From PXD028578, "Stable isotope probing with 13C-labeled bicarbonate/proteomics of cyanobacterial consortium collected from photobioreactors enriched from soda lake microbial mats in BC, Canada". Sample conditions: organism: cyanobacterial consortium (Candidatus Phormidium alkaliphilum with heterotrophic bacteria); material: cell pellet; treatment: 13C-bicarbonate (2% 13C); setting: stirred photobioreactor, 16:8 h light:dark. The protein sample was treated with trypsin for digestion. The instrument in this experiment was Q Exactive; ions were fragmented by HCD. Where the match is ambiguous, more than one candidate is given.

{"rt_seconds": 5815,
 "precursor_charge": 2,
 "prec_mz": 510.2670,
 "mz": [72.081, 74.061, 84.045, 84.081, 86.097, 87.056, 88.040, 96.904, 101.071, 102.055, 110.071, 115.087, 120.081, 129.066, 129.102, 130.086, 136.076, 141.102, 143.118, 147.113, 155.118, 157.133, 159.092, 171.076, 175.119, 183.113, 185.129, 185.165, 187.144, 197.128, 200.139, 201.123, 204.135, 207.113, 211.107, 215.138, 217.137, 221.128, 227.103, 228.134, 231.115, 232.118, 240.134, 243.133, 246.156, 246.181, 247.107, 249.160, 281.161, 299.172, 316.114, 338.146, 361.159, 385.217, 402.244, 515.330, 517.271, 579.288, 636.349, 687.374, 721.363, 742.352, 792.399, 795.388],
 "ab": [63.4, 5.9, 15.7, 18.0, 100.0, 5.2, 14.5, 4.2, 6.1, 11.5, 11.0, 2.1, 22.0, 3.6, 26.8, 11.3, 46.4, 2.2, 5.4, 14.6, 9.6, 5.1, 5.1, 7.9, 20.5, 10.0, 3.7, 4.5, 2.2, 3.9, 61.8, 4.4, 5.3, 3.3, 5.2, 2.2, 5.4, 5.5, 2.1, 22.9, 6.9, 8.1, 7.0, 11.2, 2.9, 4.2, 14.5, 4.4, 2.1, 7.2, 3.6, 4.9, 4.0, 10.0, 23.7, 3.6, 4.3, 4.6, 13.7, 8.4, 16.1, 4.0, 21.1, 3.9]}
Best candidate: NLAGFDGVAR (0.99)
Mods: none | Explained intensity: 54% | Bond coverage: 6 of 9 | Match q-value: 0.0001
Annotation: 86.10 = imm. L/I, 72.08 = imm. V, 200.14 = a2, 402.24 = y4, 228.13 = b2, 120.08 = imm. F, 792.40 = y8, 175.12 = y1, 721.36 = y7, 88.04 = imm. D, 385.22 = y4-17, 299.17 = b3, 101.07 = int AG-28, 87.06 = a1, 211.11 = b2-17, 157.13 = int LA-28, 517.27 = y5, 185.13 = int LA, 129.07 = int AG, 246.16 = y2, 281.16 = b3-18